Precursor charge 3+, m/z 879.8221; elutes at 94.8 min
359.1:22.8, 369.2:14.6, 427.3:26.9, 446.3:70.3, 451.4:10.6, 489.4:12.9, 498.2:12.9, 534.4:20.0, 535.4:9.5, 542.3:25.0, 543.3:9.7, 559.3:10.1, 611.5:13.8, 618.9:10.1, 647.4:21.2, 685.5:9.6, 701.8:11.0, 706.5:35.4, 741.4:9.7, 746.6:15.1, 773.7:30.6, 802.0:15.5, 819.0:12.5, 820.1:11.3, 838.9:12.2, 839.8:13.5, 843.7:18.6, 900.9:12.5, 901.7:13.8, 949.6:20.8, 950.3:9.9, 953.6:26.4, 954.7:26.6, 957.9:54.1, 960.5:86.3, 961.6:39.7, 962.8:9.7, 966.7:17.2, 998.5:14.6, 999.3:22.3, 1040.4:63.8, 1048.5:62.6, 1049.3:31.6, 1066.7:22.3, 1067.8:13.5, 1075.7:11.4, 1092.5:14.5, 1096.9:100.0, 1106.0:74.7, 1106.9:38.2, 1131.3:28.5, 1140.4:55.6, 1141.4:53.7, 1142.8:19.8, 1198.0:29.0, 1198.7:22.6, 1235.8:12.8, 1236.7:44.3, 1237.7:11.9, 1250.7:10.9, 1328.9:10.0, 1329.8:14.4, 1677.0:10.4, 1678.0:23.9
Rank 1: (+304.21)-ALPVFEQFPLVDGTLFLSPSR
P(correct): 0.99
Competing matches: none close
Mods: an iTRAQ 8-plex tag on the N-terminus; Formula: C118[13C]7H193N28[15N]O33; Calculated monoisotopic mass: 2636.4521 Da; Matched intensity: 42%; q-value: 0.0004; Measured neutral mass: 2636.444 Da; Residues whose order the peaks leave open: A1-L2, P3-V4, F5-E6, Q7-F8, P9-V11, D12-L15, P19-R21
Interpreted peaks: 1096.9 b17++; 960.5 y9-NH3; 446.3 y4; 1040.4 b16++; 1140.4 b18++; 957.9 b15-H2O++; 1236.7 b8; 706.5 y6; 773.7 b11++; 359.1 y3; 966.7 b15++; 1092.5 y10; 489.4 b2; 838.9 y15++; 1237.7 b8 M+1; 701.8 y13++; 1677.0 y15; 559.3 y5; 618.9 b8++; 685.5 b4

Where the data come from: Organism: Rattus rattus. Recorded for this sample: material: INS-1E insulinoma cells; strain: INS-1E. Cleavage enzyme: trypsin. Acquired on LTQ Orbitrap Velos with CID. Fragment tolerance: 0.5 m/z.